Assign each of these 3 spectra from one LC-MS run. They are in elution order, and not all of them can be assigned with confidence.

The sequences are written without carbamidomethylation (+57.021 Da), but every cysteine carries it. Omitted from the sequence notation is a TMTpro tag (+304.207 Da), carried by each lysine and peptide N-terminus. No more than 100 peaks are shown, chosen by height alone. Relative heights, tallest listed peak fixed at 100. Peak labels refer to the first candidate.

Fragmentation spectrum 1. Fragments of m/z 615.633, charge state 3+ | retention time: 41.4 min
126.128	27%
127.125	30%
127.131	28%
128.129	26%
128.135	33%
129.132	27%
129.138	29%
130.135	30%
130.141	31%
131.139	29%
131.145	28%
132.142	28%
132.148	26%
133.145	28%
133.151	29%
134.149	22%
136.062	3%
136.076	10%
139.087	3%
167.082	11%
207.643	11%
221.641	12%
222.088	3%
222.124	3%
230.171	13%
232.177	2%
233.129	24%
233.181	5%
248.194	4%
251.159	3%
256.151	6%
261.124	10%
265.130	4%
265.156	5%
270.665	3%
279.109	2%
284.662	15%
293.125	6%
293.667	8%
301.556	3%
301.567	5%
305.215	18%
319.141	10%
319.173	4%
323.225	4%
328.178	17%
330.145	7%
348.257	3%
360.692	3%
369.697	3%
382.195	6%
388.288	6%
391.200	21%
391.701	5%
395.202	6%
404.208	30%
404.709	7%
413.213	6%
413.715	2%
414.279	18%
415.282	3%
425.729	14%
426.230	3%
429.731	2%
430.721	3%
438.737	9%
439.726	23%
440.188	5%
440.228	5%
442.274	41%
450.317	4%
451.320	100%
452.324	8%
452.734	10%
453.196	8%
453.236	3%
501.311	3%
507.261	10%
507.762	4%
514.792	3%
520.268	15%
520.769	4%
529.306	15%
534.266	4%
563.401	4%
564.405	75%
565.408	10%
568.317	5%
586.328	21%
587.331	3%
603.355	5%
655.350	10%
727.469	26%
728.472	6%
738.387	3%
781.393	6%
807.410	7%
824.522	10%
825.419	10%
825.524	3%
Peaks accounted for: 126.128 (reporter ion), 127.125 (reporter ion), 127.131 (reporter ion), 128.129 (reporter ion), 128.135 (reporter ion), 129.132 (reporter ion), 129.138 (reporter ion), 130.135 (reporter ion), 130.141 (reporter ion), 131.139 (reporter ion), 131.145 (reporter ion), 132.142 (reporter ion), 132.148 (reporter ion), 133.145 (reporter ion), 133.151 (reporter ion), 134.149 (reporter ion), 136.076 (imm Y), 221.641 (b1 2+), 233.129 (PY-CO internal), 256.151 (b2-H2O 2+), 261.124 (PY internal), 265.156 (b2 2+), 284.662 (b3-H2O 2+), 293.667 (b3 2+), 305.215 (whole tag), 328.178 (b4-H3PO4 2+), 414.279 (a1), 415.282 (a1 M+1), 442.274 (b1), 451.320 (y1), 452.324 (y1 M+1), 501.311 (a2), 529.306 (b2), 564.405 (y2), 565.408 (y2 M+1), 568.317 (b3-H2O), 586.328 (b3), 587.331 (b3 M+1), 655.350 (b4-H3PO4), 727.469 (y3), 728.472 (y3 M+1), 824.522 (y4), 825.524 (y4 M+1)
Match: HSGS(ph)TS(ph)PYLK
Conf.: 75%
Lower-ranked matches: HSGS(ph)T(ph)SPYLK, 15%
Protein's organism: Mus musculus

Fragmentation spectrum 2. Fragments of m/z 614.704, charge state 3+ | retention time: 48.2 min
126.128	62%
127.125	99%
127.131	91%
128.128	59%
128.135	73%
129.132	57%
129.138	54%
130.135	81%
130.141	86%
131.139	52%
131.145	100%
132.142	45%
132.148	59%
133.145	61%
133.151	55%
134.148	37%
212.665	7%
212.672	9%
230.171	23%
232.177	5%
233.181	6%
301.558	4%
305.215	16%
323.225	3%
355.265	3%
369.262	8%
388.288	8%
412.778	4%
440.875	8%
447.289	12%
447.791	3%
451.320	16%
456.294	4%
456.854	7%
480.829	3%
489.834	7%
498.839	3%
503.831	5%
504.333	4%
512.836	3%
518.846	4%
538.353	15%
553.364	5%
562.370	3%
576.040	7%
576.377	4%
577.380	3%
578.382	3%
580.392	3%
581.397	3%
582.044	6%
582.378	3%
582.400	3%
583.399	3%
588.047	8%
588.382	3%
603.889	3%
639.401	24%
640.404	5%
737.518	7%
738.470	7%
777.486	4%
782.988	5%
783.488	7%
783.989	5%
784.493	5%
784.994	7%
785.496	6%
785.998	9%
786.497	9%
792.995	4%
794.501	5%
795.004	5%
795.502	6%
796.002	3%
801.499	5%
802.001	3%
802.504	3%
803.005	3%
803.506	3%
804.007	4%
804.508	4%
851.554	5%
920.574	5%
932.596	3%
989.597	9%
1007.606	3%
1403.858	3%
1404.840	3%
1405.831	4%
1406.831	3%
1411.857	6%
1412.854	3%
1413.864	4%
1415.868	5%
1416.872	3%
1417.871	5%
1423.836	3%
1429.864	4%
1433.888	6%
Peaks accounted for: 126.128 (reporter ion), 127.125 (reporter ion), 127.131 (reporter ion), 128.128 (reporter ion), 128.135 (reporter ion), 129.132 (reporter ion), 129.138 (reporter ion), 130.135 (reporter ion), 130.141 (reporter ion), 131.139 (reporter ion), 131.145 (reporter ion), 132.142 (reporter ion), 132.148 (reporter ion), 133.145 (reporter ion), 133.151 (reporter ion), 134.148 (reporter ion), 305.215 (whole tag), 369.262 (b1 2+), 412.778 (b2 2+), 447.289 (b3-H3PO4 2+), 447.791 (b3-H3PO4 2+ M+1), 451.320 (y1), 503.831 (b4-H3PO4 2+), 504.333 (b4-H3PO4 2+ M+1), 538.353 (y2), 553.364 (b5-H3PO4 2+), 582.044 (parent-H3PO4 3+), 582.378 (parent-H3PO4 3+ M+1), 603.889 (b6-H3PO4 2+), 639.401 (y3), 640.404 (y3 M+1), 737.518 (b1), 738.470 (y4), 851.554 (y5), 920.574 (y6-H3PO4), 1007.606 (y7-H3PO4)
Match: KSS(ph)LVTSK
Conf.: 99%
Lower-ranked matches: none close
Monoisotopic mass: 1841.0845 Da | Share of listed intensity explained: 79% | Bonds covered: 7 of 7 | Protein's organism: Mus musculus

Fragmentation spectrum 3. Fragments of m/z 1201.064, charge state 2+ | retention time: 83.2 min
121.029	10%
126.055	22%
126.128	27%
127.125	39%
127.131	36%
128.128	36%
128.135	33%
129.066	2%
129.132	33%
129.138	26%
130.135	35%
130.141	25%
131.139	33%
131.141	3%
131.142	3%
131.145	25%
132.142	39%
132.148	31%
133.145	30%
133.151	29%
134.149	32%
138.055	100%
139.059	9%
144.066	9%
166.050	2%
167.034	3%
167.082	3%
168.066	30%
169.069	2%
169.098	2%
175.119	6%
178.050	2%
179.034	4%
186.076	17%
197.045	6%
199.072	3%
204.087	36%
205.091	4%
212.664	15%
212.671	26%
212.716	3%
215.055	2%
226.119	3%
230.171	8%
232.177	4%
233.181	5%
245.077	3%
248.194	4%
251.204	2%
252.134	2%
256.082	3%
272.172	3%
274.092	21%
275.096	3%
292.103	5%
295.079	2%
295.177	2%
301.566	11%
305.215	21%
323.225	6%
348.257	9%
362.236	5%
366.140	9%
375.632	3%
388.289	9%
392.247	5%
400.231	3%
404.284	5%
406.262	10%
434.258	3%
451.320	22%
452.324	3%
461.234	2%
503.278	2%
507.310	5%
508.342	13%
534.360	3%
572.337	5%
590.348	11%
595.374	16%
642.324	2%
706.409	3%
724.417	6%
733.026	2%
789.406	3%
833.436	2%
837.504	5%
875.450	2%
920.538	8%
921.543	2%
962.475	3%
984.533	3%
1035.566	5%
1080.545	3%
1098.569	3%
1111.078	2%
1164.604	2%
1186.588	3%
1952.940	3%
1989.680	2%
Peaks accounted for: 126.128 (reporter ion), 127.125 (reporter ion), 127.131 (reporter ion), 128.128 (reporter ion), 128.135 (reporter ion), 129.132 (reporter ion), 129.138 (reporter ion), 130.135 (reporter ion), 130.141 (reporter ion), 131.139 (reporter ion), 131.141 (reporter ion), 131.142 (reporter ion), 131.145 (reporter ion), 132.142 (reporter ion), 132.148 (reporter ion), 133.145 (reporter ion), 133.151 (reporter ion), 134.149 (reporter ion), 305.215 (whole tag), 406.262 (b1), 451.320 (y1), 452.324 (y1 M+1), 507.310 (b2), 508.342 (y2), 590.348 (b3-H3PO4), 595.374 (y3), 706.409 (y4-H2O), 724.417 (y4), 833.436 (b5-H3PO4), 837.504 (y5), 920.538 (y6-CH4SO), 921.543 (y6-CH4SO M+1), 962.475 (b6-H3PO4), 984.533 (y6), 1035.566 (y7-CH4SO), 1164.604 (y8-CH4SO)
Match: TTT(ph)NEELEDM(ox)LESGK
Conf.: 90%
Lower-ranked matches: none close
Monoisotopic mass: 2400.1264 Da | Share of listed intensity explained: 57% | Bonds covered: 8 of 14 | Protein's organism: Mus musculus

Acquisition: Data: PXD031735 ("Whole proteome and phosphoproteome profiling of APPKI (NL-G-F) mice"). The sample was obtained from Mus musculus. Sample conditions: material: brain. The protease here was trypsin. The measurements used Q Exactive HF as the mass spectrometer and HCD for fragmentation.